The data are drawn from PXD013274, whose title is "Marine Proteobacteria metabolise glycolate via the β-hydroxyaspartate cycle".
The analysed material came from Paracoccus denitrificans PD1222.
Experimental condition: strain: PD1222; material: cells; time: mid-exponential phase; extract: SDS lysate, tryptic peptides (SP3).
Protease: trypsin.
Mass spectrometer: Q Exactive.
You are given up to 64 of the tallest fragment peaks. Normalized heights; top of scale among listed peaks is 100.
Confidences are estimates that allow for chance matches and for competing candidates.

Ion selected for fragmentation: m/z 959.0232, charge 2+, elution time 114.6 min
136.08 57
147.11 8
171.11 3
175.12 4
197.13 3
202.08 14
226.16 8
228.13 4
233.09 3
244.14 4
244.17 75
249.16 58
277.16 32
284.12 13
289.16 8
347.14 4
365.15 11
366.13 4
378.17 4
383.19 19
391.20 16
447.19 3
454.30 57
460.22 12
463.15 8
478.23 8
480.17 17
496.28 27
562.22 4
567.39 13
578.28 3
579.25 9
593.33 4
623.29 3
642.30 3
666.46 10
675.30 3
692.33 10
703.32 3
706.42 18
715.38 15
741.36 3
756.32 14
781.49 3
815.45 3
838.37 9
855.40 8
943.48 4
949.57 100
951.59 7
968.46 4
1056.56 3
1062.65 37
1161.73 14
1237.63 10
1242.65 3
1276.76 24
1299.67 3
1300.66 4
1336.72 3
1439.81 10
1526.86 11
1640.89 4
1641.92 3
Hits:
1. YINSYDVLPADVLPIPK (0.99)
Molecular formula: C91H141N19O26 | Matched intensity: 83% | Cleavages seen: 13 of 16 | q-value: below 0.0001 | Precursor neutral mass: 1916.032 Da | Stretches of unproven order: Y1-I2, P9-A10, P14-I15
Ion assignments:
- Imm-Y, 136.08
- y1+, 147.11
- int(NS), 202.08
- y2-H2O+, 226.16
- int(IN), 228.13
- y2+, 244.17
- a2+, 249.16
- b2+, 277.16
- int(PAD), 284.12
- int(NSY-H2O), 347.14
- int(NSY), 365.15
- int(SYD), 366.13
- int(YDV), 378.17
- int(PADV), 383.19
- b3+, 391.20
- y4+, 454.30
- b4-H2O+, 460.22
- b4+, 478.23
- int(NSYD), 480.17
- int(PADVL), 496.28
- y5+, 567.39
- int(PADVLP), 593.33
- b5-H2O+, 623.29
- y6+, 666.46
- b6+, 756.32
- y7+, 781.49
- b7-NH3+, 838.37
- b7+, 855.40
- y9+, 949.57
- b8+, 968.46
- y10+, 1062.65
- y11+, 1161.73
- y12+, 1276.76
- y13+, 1439.81
- y14+, 1526.86
- y15+, 1640.89